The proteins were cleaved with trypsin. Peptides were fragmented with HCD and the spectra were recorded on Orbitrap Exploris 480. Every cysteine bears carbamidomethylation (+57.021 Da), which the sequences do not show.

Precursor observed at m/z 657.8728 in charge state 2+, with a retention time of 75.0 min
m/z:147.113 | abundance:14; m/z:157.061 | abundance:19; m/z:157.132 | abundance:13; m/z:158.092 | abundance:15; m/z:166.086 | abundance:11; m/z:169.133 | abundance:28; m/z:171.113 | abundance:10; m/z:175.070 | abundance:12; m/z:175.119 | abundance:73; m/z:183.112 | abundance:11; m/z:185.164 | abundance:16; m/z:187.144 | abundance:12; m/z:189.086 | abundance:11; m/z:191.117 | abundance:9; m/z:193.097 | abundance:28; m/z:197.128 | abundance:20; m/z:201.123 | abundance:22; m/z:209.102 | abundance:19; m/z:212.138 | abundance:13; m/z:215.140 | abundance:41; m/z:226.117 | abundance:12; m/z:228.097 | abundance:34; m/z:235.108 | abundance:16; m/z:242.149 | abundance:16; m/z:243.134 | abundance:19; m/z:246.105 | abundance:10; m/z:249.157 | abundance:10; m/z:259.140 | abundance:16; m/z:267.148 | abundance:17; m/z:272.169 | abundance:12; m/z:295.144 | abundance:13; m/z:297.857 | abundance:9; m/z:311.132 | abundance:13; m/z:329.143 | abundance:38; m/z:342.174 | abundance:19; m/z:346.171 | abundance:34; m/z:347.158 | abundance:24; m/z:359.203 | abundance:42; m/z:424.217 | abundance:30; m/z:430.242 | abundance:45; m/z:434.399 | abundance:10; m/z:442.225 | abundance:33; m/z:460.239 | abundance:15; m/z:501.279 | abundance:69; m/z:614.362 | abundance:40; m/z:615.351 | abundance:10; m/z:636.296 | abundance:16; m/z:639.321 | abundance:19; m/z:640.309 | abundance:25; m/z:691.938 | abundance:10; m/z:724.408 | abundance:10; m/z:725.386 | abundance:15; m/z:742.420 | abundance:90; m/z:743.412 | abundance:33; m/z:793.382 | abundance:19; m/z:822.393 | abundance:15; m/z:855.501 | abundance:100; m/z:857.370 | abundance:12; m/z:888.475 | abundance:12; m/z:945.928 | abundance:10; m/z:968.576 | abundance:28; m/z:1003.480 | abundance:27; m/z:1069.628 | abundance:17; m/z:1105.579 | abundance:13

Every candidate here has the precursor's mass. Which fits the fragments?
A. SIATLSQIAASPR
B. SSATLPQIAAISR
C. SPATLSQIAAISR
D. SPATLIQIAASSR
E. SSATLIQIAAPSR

E
Count the b and y ions that match: 8 for A, 9 for B, 2 for C, 2 for D and 13 for E.

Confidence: 99%
Marked peaks: 855.50 = y8; 742.42 = y7; 175.12 = y1; 501.28 = y5; 430.24 = y4; 359.20 = y3; 215.14 = internal TL; 614.36 = y6; 329.14 = b4-H2O; 228.10 = b3-H2O; 442.23 = b5-H2O; 968.58 = y9; 347.16 = b4; 197.13 = internal TL-H2O; 342.17 = y3-NH3; 157.06 = b2-H2O; 1069.63 = y10; 242.15 = internal IQ; 158.09 = y1-NH3; 460.24 = b5; 725.39 = y7-NH3; 187.14 = internal TL-CO; 175.07 = b2; 246.11 = b3; 724.41 = y7-H2O